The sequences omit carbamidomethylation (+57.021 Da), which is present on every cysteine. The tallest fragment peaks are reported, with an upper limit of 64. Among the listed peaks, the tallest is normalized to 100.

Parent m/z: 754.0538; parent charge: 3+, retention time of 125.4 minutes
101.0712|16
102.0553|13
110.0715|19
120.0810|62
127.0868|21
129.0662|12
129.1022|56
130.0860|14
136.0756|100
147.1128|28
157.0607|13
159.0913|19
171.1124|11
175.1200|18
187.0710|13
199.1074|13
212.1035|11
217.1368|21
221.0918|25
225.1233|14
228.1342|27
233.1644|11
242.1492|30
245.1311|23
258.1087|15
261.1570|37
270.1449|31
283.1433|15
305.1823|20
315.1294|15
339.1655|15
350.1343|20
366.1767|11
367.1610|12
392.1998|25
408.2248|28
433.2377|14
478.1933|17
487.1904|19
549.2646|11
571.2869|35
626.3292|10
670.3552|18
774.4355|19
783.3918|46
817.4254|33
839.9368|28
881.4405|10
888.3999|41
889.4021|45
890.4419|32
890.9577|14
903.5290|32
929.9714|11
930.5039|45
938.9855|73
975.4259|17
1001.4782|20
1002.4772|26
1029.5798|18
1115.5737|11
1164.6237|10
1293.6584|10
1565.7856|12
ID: (fo)-QINPTLGSQEDFKDLLQSAK
Chance of being right: 45%
Labelled peaks:
- y1 +K, 147.11
- y3 +SA, 305.18
- y4 +Q, 433.24
- y7 +DLL, 774.44
- y10 +DFK, 1164.62
- y11 +E, 1293.66
- y14 +GSQ, 1565.79
- y14++, 783.39
- y15++ +L, 839.94
- y17++ +PT, 938.99
- y17+++, 626.33
- b1 +(fo)-Q, 157.06
- b2 +I, 270.14
- y1-H2O, 129.10
- y1-NH3, 130.09
- y17-H2O++, 929.97
- b3-H2O, 366.18
- b3-NH3, 367.16
- a1, 129.07
- a2, 242.15
- imm Q, 101.07
- imm E, 102.06
- imm F, 120.08

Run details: The sample was prepared from Mus musculus. Sample conditions: genotype: wild type; material: kidney; extract: integral membrane fraction (carbonate-extracted); time: adult. The peptides come from proteins digested with trypsin.